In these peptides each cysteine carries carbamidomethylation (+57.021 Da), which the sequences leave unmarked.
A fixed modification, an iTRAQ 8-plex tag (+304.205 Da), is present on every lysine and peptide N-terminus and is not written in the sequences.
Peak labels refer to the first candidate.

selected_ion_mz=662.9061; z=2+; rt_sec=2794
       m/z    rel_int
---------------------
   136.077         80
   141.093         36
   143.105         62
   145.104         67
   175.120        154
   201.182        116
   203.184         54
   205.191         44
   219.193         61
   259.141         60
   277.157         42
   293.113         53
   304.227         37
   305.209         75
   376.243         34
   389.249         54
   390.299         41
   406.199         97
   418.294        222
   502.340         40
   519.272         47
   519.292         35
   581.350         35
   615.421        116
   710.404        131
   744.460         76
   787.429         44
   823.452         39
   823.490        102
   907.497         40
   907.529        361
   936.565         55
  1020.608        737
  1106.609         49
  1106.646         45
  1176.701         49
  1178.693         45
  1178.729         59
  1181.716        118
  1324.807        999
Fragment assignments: 175.120 -> y1, 389.249 -> y3, 502.340 -> y4, 615.421 -> y5, 744.460 -> y6, 907.529 -> y7, 418.294 -> b1, 581.350 -> b2, 710.404 -> b3, 823.490 -> b4, 936.565 -> b5, 259.141 -> y2-NH3, 390.299 -> a1, 406.199 -> int YEL, 136.077 -> imm. Y
Candidate sequences:
- LYELIITR, 99%
Modified residues: only the fixed ones
Chemical formula: C55[13C]7H105N14[15N]O16
Monoisotopic mass: 1323.8069 Da
Mass error: -7.0 ppm
Bond coverage: 6 of 7
Protein: Calpain-1 catalytic subunit (IARS1, A0ABI7ZY33)
Protein positions: 743-750
Organism: Felis catus
Precursor neutral mass: 1323.798 Da
Order not shown by the fragments: I6-T7

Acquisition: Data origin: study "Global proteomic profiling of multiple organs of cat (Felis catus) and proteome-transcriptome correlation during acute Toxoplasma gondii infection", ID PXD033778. Organism(s): Felis catus. Conditions of this sample: time: 7 days post-infection. Proteolysis was carried out with trypsin. Instrument used: TripleTOF 5600.